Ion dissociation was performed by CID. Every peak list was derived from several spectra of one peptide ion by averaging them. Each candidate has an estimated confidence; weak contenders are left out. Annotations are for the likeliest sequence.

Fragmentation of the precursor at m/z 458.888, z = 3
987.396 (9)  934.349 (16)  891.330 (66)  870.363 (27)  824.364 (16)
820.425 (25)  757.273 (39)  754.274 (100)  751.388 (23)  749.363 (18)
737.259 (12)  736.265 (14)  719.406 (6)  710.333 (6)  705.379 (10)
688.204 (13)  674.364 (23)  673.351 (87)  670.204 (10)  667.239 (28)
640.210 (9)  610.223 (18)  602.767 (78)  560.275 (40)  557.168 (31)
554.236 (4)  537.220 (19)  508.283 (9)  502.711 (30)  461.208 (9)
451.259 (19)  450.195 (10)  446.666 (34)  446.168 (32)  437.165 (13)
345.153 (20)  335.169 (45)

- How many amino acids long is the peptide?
  The peptide has 13 residues.

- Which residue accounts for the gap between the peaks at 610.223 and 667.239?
  Gap 57.016: glycine (G), residue mass 57.021.

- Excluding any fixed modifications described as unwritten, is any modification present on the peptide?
  Yes. Present: carbamidomethylation on C9 and deamidation on N10.

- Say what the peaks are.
  335.169 [y3+ +MGK] | 450.195 [y4+ +N[Deamidated]] | 610.223 [y5+ +C[Carbamidomethyl]] | 667.239 [y6+ +G] | 754.274 [y7+ +S] | 891.330 [y8+ +H] | 446.168 [y8++] | 502.711 [y9++ +L] | 602.767 [y11++ +LS] | 736.265 [y7-H2O+] | 437.165 [y8-H2O++] | 537.220 [y10-H2O++] | 451.259 [LSLH internal] | 446.666 [y8++ 13C] | 737.259 [y7-H2O+ 13C]

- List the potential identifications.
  {"GILSLHSGC[Carbamidomethyl]N[Deamidated]MGK": "99%"}

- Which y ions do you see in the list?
  y3, y4, y5, y6, y7, y8, y9 and y11.

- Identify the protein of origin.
  Phosphoenolpyruvate carboxykinase (ATP) (Q9SLZ0), residues 343 to 355.